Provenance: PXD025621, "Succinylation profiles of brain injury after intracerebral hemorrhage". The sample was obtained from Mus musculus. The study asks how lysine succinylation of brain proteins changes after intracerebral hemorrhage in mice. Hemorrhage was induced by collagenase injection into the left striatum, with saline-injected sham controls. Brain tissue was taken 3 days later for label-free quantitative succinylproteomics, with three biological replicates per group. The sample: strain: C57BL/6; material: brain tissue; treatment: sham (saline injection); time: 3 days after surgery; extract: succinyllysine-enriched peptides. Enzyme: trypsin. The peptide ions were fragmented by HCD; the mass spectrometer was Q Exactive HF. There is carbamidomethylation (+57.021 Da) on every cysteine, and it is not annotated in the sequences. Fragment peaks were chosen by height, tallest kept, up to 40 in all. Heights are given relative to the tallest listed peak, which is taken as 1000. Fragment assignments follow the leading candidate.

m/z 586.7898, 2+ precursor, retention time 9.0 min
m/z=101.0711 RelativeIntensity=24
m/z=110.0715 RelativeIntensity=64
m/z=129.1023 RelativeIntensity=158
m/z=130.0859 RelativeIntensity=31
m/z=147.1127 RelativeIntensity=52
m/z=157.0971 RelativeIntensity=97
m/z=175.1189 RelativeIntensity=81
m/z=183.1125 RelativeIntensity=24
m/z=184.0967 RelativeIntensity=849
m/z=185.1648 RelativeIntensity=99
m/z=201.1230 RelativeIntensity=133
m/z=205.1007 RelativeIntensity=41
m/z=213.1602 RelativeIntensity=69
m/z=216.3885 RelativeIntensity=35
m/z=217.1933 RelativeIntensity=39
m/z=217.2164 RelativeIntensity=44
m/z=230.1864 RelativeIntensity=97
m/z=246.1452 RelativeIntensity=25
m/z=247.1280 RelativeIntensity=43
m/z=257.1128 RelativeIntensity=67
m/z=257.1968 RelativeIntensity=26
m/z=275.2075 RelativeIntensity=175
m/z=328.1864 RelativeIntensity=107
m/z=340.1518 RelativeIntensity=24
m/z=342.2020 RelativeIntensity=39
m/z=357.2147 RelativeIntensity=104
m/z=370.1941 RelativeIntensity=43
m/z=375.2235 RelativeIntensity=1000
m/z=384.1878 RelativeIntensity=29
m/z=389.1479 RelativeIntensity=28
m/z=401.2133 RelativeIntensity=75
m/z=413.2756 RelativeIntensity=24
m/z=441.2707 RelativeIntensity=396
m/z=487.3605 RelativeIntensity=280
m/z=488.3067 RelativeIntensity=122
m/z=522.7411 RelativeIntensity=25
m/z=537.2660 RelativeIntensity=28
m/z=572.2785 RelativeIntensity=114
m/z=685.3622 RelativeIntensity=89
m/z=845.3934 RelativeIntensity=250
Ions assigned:
ion	m/z
y1	175.1189
b2	328.1864
y3-NH3	384.1878
y3	401.2133
y5	572.2785
y6	685.3622
y7	845.3934
Best hit: VK(succ)CLGNPER
How sure: near certain
Formula: C48H81N15O17S; Monoisotopic mass: 1171.5656 Da; Error: -0.4 ppm; Matched intensity: 15%; Protein: V-type proton ATPase catalytic subunit A (Atp6v1a, P50516); Organism: Mus musculus